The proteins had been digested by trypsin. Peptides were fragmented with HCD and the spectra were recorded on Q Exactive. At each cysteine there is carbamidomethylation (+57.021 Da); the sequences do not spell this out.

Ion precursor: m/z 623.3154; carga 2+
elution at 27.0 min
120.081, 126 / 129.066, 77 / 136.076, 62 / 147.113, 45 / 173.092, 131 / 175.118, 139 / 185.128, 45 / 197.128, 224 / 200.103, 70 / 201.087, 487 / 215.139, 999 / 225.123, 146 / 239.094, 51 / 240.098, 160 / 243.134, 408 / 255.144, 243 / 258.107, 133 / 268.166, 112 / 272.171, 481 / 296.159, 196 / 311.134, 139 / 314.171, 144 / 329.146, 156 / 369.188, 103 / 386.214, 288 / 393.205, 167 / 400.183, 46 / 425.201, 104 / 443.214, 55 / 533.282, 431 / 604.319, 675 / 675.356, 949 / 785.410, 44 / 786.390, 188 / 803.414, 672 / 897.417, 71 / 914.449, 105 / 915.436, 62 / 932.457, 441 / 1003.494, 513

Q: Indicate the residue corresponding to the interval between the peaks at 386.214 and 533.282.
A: Gap 147.068: phenylalanine (F), residue mass 147.068.

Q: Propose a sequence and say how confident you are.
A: ELAEQAAFNPR (confident)

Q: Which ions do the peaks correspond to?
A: Imm-F 120.081, AE-CO internal 173.092, y1 175.118, LA internal 185.128, QA internal 200.103, AE internal 201.087, a2 215.139, b2-H2O 225.123, EQ-H2O internal 240.098, b2 243.134, y2-NH3 255.144, EQ internal 258.107, y2 272.171, b3-H2O 296.159, AEQ-H2O internal 311.134, b3 314.171, AEQ internal 329.146, y3-NH3 369.188, y3 386.214, AEQA internal 400.183, b4-H2O 425.201, b4 443.214, y4 533.282, y5 604.319, y6 675.356, y7-NH3 786.390, y7 803.414, y8-H2O 914.449, y8-NH3 915.436, y8 932.457, y9 1003.494

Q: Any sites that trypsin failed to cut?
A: No missed sites.

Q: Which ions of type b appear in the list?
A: b2, b3 and b4.

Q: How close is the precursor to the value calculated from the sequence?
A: m/z (calc) = 623.3148; error = +1.0 ppm.